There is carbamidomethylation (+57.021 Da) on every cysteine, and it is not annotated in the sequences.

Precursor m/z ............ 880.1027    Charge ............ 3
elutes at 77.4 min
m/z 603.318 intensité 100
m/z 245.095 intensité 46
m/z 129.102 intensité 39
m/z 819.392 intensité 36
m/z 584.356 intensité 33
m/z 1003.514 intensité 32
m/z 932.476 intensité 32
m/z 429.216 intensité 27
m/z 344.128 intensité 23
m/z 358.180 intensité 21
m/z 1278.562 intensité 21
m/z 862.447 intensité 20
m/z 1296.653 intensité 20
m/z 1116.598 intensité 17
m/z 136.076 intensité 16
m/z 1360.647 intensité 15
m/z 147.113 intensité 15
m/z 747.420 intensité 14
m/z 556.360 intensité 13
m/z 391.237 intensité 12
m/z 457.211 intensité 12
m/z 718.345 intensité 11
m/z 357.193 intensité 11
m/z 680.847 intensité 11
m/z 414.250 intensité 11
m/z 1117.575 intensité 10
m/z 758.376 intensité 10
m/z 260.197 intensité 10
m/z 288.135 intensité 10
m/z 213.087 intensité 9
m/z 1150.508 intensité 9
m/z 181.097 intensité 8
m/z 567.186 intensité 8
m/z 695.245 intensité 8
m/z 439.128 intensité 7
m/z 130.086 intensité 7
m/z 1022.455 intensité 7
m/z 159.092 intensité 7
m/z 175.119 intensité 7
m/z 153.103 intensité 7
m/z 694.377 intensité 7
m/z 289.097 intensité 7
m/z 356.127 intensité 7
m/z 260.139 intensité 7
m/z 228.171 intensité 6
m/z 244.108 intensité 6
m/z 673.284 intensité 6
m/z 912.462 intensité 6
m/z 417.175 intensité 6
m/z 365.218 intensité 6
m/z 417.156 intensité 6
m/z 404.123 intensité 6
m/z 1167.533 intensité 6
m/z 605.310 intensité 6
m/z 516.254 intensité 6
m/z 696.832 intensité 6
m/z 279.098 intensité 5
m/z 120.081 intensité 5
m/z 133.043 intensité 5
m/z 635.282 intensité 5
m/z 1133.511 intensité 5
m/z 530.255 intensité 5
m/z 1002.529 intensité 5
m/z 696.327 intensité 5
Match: KVWGIYDCQQPM(+15.99)LAITDPDMIK
Probability: 90%
Lower-ranked matches: none found
PTMs: oxidation on M12 | Chemical formula: C117H184N28O35S3 | Error: +8.4 ppm | Intensity explained: 74% | Cleavages seen: 15 of 21 | Protein: Cytochrome P450 3A7 (CYP3A7, P24462) | Protein positions: 70-91 | Neutral mass: 2637.286 Da | Residues the ladder does not order: K1-V2, G4-I5, C8-Q10, P11-M12, P18-D19
Assigned peaks: 147.11 y1; 260.20 y2; 391.24 y3; 603.32 y5; 718.35 y6; 819.39 y7; 932.48 y8; 1003.51 y9; 1116.60 y10; 680.85 y12(2+); 228.17 b2; 414.25 b3; 584.36 b5; 747.42 b6; 862.45 b7; 129.10 y1-18; 130.09 y1-17; 1133.51 b9-17; 556.36 a5; 213.09 int. DP; 244.11 int. WG; 245.10 int. PM(+15.99); 279.10 int. YD; 289.10 int. CQ; 344.13 int. PDM; 357.19 int. WGI; 358.18 int. PM(+15.99)L; 404.12 int. DCQ; 417.16 int. CQQ; 429.22 int. PM(+15.99)LA; 439.13 int. YDC; 457.21 int. PDMI; 567.19 int. YDCQ; 133.04 Imm-C(cam); 136.08 Imm-Y; 159.09 Imm-W

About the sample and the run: The sample derives from Homo sapiens. Conditions of this sample: clinical group: histologically normal; time: fetal; material: liver; extract: basic reversed-phase peptide fractionation; method: basic reversed-phase fractionation, LTQ Orbitrap Elite; fraction: 30. Digestion protease: trypsin. Fragmentation type: HCD.